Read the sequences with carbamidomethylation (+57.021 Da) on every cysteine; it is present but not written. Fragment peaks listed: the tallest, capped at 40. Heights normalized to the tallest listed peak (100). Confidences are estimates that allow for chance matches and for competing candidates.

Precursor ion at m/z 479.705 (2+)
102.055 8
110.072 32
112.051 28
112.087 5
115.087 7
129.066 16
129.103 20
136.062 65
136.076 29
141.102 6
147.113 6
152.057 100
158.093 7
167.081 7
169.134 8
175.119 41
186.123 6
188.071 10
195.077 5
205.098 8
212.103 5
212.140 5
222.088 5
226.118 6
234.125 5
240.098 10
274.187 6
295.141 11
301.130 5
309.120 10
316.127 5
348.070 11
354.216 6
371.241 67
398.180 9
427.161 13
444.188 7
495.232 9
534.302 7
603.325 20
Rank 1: EQS[+79.9663]YPVR
Estimated confidence: confident, 99%
Mods: phosphorylation on S3 | Chemical formula: C38H60N11O16P | Calculated monoisotopic mass: 957.3957 Da | Matched intensity: 33% | Bond coverage: 4 of 6 | Neutral mass: 957.395 Da
Annotation:
102.055 → a1
112.087 → Imm-R-17
136.076 → Imm-Y
158.093 → y1-17
175.119 → y1
240.098 → b2-18
274.187 → y2
354.216 → y3-17
371.241 → y3
534.302 → y4
603.325 → y5-98

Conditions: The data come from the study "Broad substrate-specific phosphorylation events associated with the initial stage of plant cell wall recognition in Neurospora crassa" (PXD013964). The sample material stems from Neurospora crassa. Sample details: strain: FGSC 2489; genotype: wild type; medium: Vogel's salts, pre-grown on 2% sucrose; treatment: D-galacturonic acid + L-rhamnose; dose: 1 mM each; time: 2 minute; extract: IMAC phosphopeptide enrichment. Spectrometer: Q Exactive.